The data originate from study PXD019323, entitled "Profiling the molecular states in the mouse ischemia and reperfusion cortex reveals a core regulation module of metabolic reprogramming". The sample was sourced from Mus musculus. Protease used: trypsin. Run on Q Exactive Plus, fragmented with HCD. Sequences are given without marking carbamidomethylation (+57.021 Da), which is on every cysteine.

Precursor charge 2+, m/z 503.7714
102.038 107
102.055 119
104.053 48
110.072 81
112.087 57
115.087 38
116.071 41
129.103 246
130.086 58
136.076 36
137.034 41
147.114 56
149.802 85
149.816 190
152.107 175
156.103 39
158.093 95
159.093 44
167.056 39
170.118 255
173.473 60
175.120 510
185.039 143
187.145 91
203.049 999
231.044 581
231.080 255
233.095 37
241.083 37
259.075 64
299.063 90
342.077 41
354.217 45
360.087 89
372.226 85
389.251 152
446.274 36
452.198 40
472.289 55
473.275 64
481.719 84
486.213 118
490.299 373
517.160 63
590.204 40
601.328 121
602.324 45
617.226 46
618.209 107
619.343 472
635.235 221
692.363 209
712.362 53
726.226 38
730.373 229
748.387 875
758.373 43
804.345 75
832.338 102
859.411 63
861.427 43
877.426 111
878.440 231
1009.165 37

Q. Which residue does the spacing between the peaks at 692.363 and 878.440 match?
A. Between the peaks lies a gap of 186.077, matching tryptophan (W), for which the residue mass is 186.079.

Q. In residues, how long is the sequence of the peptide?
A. Residues: 7.

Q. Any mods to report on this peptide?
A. Yes, this peptide carries hydroxyisobutyrylation on K6.

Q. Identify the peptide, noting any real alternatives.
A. KWSSEK(+86.04)R 90%

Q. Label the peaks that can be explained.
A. E immonium at 102.055, R-NH3 immonium at 112.087, y1-NH3 at 158.093, W immonium at 159.093, y1 at 175.120, y2-NH3 at 372.226, y2 at 389.251, y5 at 692.363, y6-NH3 at 861.427, y6 at 878.440

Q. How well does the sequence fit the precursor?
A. That is an error of +3.9 ppm, since the calculated m/z is 503.7694.

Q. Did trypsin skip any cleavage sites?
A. Yes, 1: after K1.

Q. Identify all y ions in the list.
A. y1, y2, y5 and y6.

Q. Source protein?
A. 2-oxoglutarate dehydrogenase complex component E1 (Ogdh, Q60597), residues 271 to 277; number of other genes with the same peptide: 1.